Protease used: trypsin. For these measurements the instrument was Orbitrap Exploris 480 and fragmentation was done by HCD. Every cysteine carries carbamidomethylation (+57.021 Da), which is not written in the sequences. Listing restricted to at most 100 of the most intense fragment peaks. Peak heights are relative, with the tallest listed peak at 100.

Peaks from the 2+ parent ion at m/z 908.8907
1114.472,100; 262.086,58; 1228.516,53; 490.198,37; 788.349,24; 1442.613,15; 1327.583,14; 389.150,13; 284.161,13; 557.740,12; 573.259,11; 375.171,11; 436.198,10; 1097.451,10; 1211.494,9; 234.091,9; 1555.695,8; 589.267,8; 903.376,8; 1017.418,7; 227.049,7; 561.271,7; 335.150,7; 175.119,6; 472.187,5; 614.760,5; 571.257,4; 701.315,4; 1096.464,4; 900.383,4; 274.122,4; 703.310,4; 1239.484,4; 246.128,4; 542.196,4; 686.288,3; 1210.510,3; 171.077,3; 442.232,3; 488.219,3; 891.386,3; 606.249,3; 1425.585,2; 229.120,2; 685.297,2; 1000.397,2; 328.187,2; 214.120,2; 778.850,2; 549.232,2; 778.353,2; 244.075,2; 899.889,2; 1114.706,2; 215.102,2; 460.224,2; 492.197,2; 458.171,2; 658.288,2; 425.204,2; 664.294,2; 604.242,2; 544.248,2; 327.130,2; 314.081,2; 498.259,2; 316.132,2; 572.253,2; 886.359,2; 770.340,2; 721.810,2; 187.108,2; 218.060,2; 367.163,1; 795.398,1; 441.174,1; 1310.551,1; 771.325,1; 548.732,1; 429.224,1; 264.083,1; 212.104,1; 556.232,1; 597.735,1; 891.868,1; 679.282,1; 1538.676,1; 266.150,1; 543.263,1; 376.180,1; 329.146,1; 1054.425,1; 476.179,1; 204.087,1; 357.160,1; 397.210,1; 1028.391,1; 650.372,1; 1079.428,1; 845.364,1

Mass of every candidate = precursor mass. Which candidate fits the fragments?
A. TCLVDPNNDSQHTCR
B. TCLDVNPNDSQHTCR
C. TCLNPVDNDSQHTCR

The answer is TCLDVNPNDSQHTCR, option B. For the b and y ions, the match counts are 17 for A, 23 for B and 14 for C.

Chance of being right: 0.99
Matched peaks: y9 (1114.472), b2 (262.086), y10 (1228.516), b4 (490.198), y6 (788.349), y12 (1442.613), y11 (1327.583), internal CLD (389.150), y9++ (557.740), y4 (573.259), b3 (375.171), y3 (436.198), y9-NH3 (1097.451), y10-NH3 (1211.494), a2 (234.091), y13 (1555.695), b5 (589.267), y7 (903.376), y8 (1017.418), a5 (561.271), y2 (335.150), y1 (175.119), b4-H2O (472.187), y10++ (614.760), b5-H2O (571.257), y5 (701.315), y9-H2O (1096.464), parent-NH3++ (900.383), internal CL (274.122), b6 (703.310), internal CL-CO (246.128), b6-NH3 (686.288), y10-H2O (1210.510), internal LDVN (442.232), internal CLDV (488.219), y10-NH3++ (606.249), y12-NH3 (1425.585), internal LD (229.120), b6-H2O (685.297), y8-NH3 (1000.397), internal LDV (328.187), internal VN (214.120), y13++ isotope (778.850), y9-NH3++ (549.232), y13++ (778.353), b2-H2O (244.075), parent-H2O++ (899.889), internal DV (215.102), y11++ (664.294), internal PND (327.130), y6-H2O (770.340), y12++ (721.810), internal DV-CO (187.108), internal NPND (441.174), y11-NH3 (1310.551), y6-NH3 (771.325), y9-H2O++ (548.732), internal NP (212.104), y4-NH3 (556.232), internal PNDSQH (679.282), y13-NH3 (1538.676), internal DVN (329.146), b3-H2O (357.160)